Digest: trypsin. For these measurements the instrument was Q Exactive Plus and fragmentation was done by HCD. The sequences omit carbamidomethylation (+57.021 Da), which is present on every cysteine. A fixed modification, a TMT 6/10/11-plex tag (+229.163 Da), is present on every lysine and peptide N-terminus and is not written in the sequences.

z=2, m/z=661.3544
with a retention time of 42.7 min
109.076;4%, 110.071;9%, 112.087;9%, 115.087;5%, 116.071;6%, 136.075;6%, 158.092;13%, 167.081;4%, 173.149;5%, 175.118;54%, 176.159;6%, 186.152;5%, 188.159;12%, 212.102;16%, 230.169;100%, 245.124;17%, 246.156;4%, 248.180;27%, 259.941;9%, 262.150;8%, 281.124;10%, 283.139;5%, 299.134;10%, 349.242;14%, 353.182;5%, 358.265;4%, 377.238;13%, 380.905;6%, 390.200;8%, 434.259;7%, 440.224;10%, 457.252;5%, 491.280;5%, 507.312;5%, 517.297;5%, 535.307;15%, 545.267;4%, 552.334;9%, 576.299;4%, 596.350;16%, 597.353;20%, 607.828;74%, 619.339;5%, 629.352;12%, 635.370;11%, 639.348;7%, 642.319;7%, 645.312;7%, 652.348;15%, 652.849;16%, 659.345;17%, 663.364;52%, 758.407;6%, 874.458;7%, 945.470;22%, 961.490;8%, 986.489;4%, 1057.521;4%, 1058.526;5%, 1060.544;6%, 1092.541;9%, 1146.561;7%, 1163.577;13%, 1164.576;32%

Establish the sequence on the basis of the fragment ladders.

The precursor's neutral mass is 1320.694 Da, given m/z 661.3544 and charge 2+.

y ladder, read from the C-terminal end, beginning with water plus a proton (19.018):
y1 175.118: +156.100 = R
y2 262.150: +87.032 = S
y? 659.345: +397.195 = an open gap
y? 945.470: +286.125 = an open gap
Delta (MH+ - last y): 376.23 = F with the terminal +229.16

b ladder, read from the N-terminal end, beginning with a proton (1.007):
b1 377.238: +376.231 = F with the terminal +229.16
b2 434.259: +57.021 = G
b3 535.307: +101.048 = T
b4 663.364: +128.057 = Q
b6 874.458: +211.094 = a mass that would fit N + P
b7 961.490: +87.032 = S
Beyond the last b ion, up to the whole peptide (MH+, less water): 342.20 = an open gap

Between the cleavages of b 961.490 and y 262.150, by the precursor mass: 99.07 = V

Combined: FGTQ{211.094}SVSR. These steps give only the mass of each gap.

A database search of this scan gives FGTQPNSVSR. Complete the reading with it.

PN weighs 211.096, for the gap of 211.094.
Peptide mass: 1320.699 Da (calculated).

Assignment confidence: 99%
Peak annotations:
- 230.169: tag ion
- 175.118: y1
- 663.364: b4
- 945.470: y9
- 659.345: y6
- 245.124: y2-NH3
- 652.849: parent-H2O++ isotope
- 652.348: parent-H2O++
- 535.307: b3
- 349.242: a1
- 377.238: b1
- 158.092: y1-NH3
- 635.370: a4
- 299.134: int. PNS
- 281.124: int. PNS-H2O
- 112.087: immonium R-NH3
- 961.490: b7
- 262.150: y2
- 874.458: b6
- 642.319: y6-NH3
- 434.259: b2
- 507.312: a3
- 517.297: b3-H2O
- 545.267: y5-NH3